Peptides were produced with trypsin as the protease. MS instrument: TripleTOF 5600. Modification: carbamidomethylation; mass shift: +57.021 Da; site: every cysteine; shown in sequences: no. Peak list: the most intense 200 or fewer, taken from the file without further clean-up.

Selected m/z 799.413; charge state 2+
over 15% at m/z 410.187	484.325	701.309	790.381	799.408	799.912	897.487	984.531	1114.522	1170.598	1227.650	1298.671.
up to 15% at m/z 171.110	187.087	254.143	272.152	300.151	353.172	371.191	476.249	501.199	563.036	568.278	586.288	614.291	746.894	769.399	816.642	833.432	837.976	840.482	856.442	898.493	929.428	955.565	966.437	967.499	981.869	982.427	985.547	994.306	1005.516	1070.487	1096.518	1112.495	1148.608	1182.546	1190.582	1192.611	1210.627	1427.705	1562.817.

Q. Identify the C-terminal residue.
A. Arginine, i.e. R.

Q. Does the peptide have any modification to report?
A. No modifications to list.

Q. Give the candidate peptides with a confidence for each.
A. EGIAGWSGENLPLVR (confidence 99%)

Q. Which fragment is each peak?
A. 171.110 [internal GI], 272.152 [a3], 300.151 [b3], 353.172 [b4-H2O], 371.191 [b4], 410.187 [b5-H2O], 484.325 [y4], 586.288 [a6], 614.291 [b6], 701.309 [b7], 790.381 [precursor-H2O++], 799.408 [precursor++], 799.912 [precursor++ M+1], 840.482 [y7], 897.487 [y8], 898.493 [y8 M+1], 967.499 [y9-NH3], 984.531 [y9], 985.547 [y9 M+1], 1096.518 [b11-H2O], 1114.522 [b11], 1170.598 [y10], 1210.627 [y11-NH3], 1227.650 [y11], 1298.671 [y12]

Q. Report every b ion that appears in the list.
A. b3, b4, b6, b7 and b11.

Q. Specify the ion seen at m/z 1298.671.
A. m/z 1298.671 is labelled y12, which refers to the last 12 residues (AGWSGENLPLVR), charge 1+.